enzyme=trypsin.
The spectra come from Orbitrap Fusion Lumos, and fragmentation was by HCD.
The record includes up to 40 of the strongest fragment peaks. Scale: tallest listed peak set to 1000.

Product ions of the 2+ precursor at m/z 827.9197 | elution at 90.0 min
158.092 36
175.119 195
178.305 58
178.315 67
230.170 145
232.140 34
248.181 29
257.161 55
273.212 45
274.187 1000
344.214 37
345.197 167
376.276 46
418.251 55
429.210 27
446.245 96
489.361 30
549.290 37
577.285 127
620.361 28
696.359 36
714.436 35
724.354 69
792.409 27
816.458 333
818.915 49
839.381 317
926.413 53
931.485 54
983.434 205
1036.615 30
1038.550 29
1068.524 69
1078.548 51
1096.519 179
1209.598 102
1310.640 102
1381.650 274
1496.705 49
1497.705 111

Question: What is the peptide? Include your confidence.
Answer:
1) (+229.16)-DTMFDSGLLGDVR	near certain, 99%

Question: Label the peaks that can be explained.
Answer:
158.092	y1-NH3
175.119	y1
230.170	intact tag
257.161	y2-NH3
274.187	y2
345.197	b1
418.251	a2
429.210	y4-NH3
446.245	b2
549.290	a3
577.285	b3
696.359	a4
724.354	b4
816.458	y8
818.915	prec-H2O²⁺
839.381	b5
926.413	b6
931.485	y9
983.434	b7
1068.524	a8
1078.548	y10
1096.519	b8
1209.598	b9
1310.640	y12
1381.650	b11

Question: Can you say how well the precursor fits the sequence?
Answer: Expected m/z 827.9190; deviation +0.8 ppm.

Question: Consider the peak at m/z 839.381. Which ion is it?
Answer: For m/z 839.381, the assignment is b5: the first 5 residues (DTMFD), charge 1+.

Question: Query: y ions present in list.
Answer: y1, y2, y8, y9, y10 and y12.